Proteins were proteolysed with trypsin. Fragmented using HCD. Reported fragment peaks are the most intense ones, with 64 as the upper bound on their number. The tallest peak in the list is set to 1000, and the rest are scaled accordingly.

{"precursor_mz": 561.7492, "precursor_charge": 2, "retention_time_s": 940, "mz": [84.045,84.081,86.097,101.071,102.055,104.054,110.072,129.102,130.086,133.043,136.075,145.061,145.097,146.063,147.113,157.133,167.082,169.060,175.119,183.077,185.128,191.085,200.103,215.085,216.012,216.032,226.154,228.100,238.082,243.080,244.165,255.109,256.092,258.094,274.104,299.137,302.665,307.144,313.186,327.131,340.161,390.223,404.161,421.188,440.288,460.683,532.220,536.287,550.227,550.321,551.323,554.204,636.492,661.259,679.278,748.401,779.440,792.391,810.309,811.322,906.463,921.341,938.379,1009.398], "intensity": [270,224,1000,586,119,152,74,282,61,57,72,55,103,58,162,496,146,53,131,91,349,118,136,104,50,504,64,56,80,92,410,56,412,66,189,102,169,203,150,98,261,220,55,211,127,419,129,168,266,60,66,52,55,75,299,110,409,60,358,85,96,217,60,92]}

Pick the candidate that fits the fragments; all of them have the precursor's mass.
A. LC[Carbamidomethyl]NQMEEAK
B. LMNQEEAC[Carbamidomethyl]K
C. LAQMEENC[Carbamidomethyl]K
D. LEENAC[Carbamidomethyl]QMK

LAQMEENC[Carbamidomethyl]K, choice C. Matches (b and y ions) = 2 for A, 3 for B, 10 for C and 2 for D.

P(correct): 0.99
Peak labels: 84.045 -> E-H2O immonium; 84.081 -> K-NH3 immonium; 86.097 -> L/I immonium; 101.071 -> Q immonium; 102.055 -> E immonium; 104.054 -> M immonium; 129.102 -> y1-H2O; 130.086 -> y1-NH3; 133.043 -> C(cam) immonium; 147.113 -> y1; 157.133 -> a2; 185.128 -> b2; 200.103 -> AQ internal; 307.144 -> y2; 313.186 -> b3; 404.161 -> y3-NH3; 421.188 -> y3; 460.683 -> y7-H2O++; 532.220 -> y4-H2O; 550.227 -> y4; 661.259 -> y5-H2O; 679.278 -> y5; 810.309 -> y6; 921.341 -> y7-NH3; 938.379 -> y7; 1009.398 -> y8